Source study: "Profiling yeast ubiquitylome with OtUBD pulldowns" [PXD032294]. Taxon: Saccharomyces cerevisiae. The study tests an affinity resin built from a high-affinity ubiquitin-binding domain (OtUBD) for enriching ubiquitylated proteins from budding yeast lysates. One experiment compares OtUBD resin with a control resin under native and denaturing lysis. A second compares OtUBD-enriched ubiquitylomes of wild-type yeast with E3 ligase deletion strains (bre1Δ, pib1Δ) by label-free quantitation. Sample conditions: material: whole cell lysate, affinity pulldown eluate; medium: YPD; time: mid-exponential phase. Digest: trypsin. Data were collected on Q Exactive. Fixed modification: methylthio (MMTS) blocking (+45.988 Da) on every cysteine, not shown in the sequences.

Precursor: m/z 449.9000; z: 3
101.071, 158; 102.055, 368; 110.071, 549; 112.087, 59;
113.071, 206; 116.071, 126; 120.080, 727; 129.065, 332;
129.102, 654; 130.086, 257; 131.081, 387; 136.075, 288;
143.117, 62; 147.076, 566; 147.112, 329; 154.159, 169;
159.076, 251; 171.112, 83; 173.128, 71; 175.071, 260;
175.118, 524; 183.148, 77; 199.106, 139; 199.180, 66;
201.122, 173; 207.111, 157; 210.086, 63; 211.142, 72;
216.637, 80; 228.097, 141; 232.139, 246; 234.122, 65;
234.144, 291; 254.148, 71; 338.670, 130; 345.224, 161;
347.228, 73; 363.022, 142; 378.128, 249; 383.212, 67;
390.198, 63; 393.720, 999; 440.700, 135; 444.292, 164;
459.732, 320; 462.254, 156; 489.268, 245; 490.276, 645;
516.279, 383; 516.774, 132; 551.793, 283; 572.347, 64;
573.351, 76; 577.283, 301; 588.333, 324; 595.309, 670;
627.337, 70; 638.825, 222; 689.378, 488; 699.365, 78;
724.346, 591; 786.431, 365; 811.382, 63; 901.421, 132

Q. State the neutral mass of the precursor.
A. Subtract 1.00728 from the m/z and multiply the result by 3: 1346.678 Da.

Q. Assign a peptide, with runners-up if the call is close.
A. {"ASSAILEDETRR": 0.99}

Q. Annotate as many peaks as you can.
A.
595.309,y10^2+
175.118,y1
131.081,a2
516.279,y8^2+
102.055,imm. E
459.732,y7^2+
551.793,y9^2+
159.076,b2
638.825,y11^2+
228.097,b3-H2O
338.670,y5^2+
216.637,y3^2+
112.087,imm. R-NH3

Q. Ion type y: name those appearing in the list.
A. y1, y3, y5, y7, y8, y9, y10 and y11.

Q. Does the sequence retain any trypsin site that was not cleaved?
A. Missed after R11; count 1.